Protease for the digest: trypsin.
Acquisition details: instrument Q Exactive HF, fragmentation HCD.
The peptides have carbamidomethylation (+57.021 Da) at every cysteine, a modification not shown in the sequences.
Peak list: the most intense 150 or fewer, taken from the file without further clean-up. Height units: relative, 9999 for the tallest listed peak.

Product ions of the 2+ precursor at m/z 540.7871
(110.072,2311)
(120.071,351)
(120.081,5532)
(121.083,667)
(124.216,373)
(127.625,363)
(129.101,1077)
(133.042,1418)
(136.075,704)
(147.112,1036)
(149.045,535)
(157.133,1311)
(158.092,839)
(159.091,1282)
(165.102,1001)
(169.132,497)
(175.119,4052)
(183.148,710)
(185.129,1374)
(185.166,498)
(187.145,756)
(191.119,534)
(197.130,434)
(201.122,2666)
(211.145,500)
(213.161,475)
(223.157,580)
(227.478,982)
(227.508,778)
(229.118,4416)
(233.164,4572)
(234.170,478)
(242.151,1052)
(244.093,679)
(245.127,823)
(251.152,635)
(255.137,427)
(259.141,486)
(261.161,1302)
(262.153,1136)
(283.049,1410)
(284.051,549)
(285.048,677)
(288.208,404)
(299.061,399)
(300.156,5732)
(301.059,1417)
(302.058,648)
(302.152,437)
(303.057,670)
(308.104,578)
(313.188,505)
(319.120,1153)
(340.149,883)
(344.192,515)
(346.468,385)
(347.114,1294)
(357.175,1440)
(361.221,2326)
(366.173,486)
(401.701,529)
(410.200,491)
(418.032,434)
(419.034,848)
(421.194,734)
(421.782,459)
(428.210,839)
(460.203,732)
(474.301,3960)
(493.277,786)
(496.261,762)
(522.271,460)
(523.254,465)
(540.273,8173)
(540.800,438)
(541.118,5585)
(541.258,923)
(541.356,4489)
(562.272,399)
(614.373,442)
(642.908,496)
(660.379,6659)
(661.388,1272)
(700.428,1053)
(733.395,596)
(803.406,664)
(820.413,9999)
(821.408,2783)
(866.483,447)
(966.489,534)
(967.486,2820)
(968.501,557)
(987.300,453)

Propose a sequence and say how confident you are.
LFCWIVSR
P(correct): 99%

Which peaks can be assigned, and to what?
175.119 = y1; 262.153 = y2; 361.221 = y3; 474.301 = y4; 660.379 = y5; 820.413 = y6; 967.486 = y7; 261.161 = b2; 421.194 = b3; 158.092 = y1-NH3; 245.127 = y2-NH3; 344.192 = y3-NH3; 401.701 = y6-H2O++; 233.164 = a2; 185.166 = internal-IV-CO; 213.161 = internal-IV; 460.203 = internal-CWI; 120.081 = F immonium; 133.042 = C(cam) immonium; 159.091 = W immonium; 121.083 = F immonium M+1; 234.170 = a2 M+1; 661.388 = y5 M+1

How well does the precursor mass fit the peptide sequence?
The error is +0.9 ppm relative to the theoretical m/z of 540.7866.

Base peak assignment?
m/z 820.413 is y6: the last 6 residues (CWIVSR), charge 1+.

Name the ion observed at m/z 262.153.
The peak at m/z 262.153 is assigned to y2, which represents the last 2 residues (SR), charge 1+.